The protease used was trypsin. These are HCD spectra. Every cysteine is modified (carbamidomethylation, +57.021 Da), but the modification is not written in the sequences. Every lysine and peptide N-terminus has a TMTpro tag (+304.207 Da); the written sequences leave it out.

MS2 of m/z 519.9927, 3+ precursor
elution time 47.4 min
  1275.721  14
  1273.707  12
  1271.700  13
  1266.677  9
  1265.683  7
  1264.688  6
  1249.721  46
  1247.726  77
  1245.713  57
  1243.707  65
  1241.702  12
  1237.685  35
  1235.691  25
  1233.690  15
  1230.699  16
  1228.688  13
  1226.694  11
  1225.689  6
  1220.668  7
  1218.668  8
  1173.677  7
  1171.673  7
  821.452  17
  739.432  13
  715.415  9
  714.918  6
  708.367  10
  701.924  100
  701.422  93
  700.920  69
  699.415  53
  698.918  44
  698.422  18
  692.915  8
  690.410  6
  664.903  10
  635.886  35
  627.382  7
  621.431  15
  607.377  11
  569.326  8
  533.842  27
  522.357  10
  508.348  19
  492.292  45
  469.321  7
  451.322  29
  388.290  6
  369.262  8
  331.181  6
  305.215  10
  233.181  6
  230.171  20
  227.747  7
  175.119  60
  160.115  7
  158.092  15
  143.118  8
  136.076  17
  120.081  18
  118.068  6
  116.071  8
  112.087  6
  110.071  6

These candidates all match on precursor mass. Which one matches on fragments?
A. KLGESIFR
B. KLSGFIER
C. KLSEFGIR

C.

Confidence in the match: 99%
Matched peaks: 112.087 imm. R-NH3, 120.081 imm. F, 158.092 y(1)-NH3, 175.119 y(1), 305.215 intact tag, 369.262 b(1)^2, 469.321 b(3)^2, 492.292 y(4), 533.842 b(4)^2, 607.377 b(5)^2, 635.886 b(6)^2, 708.367 y(6), 821.452 y(7)